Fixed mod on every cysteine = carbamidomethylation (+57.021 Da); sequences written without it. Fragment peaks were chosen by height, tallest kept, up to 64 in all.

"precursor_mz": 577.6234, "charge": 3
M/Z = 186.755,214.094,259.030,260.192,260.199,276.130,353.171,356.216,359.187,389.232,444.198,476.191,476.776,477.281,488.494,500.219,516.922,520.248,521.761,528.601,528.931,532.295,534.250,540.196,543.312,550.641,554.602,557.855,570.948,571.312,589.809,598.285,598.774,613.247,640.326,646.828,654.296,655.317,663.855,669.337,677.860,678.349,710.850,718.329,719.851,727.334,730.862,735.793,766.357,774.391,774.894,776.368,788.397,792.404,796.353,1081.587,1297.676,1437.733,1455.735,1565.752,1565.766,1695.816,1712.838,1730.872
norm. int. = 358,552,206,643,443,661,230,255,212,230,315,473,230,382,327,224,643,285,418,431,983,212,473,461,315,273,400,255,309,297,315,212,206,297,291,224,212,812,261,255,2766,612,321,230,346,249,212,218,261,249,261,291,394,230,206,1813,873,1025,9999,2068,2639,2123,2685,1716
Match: FQTGTDEHGQKIELK [confident, 99%]
PTMs: none | Formula: C75H119N21O26 | Monoisotopic mass: 1729.8635 Da | Error: -8.7 ppm | Explained intensity: 53% | Neutral mass: 1729.848 Da | Termini: one end was not made by the enzyme | Order not fixed by the main ion series: T5-D6, H8-E13, L14-K15
Marked peaks: 260.199 [y_2+] | 276.130 [b_2+] | 356.216 [internal IEL] | 476.776 [y_8++] | 528.601 [y_14+++] | 532.295 [y_9-H2O++] | 589.809 [y_10-H2O++] | 640.326 [y_11-H2O++] | 669.337 [y_12-NH3++] | 677.860 [y_12++] | 719.851 [y_13-NH3++] | 727.334 [b_13-H2O++] | 792.404 [y_14++] | 1081.587 [y_9+] | 1297.676 [y_11+] | 1437.733 [y_13-H2O+] | 1455.735 [y_13+] | 1565.766 [y_14-H2O+] | 1730.872 [precursor+]

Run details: Digestion of the proteins employed trypsin.